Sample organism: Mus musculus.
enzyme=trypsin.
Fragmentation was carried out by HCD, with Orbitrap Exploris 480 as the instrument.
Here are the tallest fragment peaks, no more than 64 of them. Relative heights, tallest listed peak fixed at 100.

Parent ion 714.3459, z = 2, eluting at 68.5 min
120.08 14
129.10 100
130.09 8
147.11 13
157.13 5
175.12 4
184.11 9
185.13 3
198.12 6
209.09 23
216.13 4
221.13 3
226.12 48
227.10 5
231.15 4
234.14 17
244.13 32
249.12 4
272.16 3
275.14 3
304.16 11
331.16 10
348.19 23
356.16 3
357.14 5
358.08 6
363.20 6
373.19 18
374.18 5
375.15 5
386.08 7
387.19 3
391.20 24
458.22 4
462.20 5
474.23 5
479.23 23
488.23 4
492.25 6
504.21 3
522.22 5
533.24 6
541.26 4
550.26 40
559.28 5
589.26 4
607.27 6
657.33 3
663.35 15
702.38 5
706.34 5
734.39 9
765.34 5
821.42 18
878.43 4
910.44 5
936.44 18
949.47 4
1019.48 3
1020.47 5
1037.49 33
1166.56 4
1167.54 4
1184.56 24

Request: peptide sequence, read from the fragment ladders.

Precursor (2+) at m/z 714.3459: neutral mass 1426.677 Da.

Take water plus a proton (19.018) as the start and read the y series from the C-terminus:
y1 147.11: +128.09 = K
y2 234.14: +87.03 = S
y3 348.19: +114.05 = N
y4 479.23: +131.04 = M
y5 550.26: +71.03 = A
y6 663.35: +113.09 = L/I
y7 734.39: +71.04 = A
y8 821.42: +87.03 = S
y9 936.44: +115.02 = D
y10 1037.49: +101.05 = T
y11 1184.56: +147.07 = F
Step from the final y ion to the whole peptide (MH+): 243.12 = a gap that fits D + K, or R + S (order open)

From a start of one proton (1.007), the b ions read from the N-terminal end:
b2 244.13: +243.12 = a gap that fits D + K, or R + S (order open)
b3 391.20: +147.07 = F
b4 492.25: +101.05 = T
b5 607.27: +115.02 = D
b7 765.34: +158.07 = a gap that fits A + S, or G + T (order open)
b8 878.43: +113.09 = L/I
b9 949.47: +71.04 = A

What the steps support is [243.12]FTDSALAMNSK; they leave the rest open. Leu and Ile weigh the same, so both are written L.

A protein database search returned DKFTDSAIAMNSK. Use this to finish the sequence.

243.12 Da is DK, whose residues add up to 243.122.
Calculated mass 1426.676 Da; observed 1426.677 Da.

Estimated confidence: 0.99
Ions assigned: 120.08 = F immonium, 129.10 = y1-18, 130.09 = y1-17, 147.11 = y1, 157.13 = AI-28 internal, 185.13 = AI internal, 216.13 = a2, 221.13 = FT-28 internal, 226.12 = b2-18, 234.14 = y2, 244.13 = b2, 249.12 = FT internal, 272.16 = SAI internal, 331.16 = y3-17, 348.19 = y3, 363.20 = a3, 373.19 = b3-18, 375.15 = TDSA internal, 391.20 = b3, 462.20 = y4-17, 474.23 = b4-18, 479.23 = y4, 492.25 = b4, 533.24 = y5-17, 550.26 = y5, 589.26 = b5-18, 607.27 = b5, 663.35 = y6, 734.39 = y7, 765.34 = b7, 821.42 = y8, 878.43 = b8, 936.44 = y9, 949.47 = b9, 1019.48 = y10-18, 1020.47 = y10-17, 1037.49 = y10, 1166.56 = y11-18, 1184.56 = y11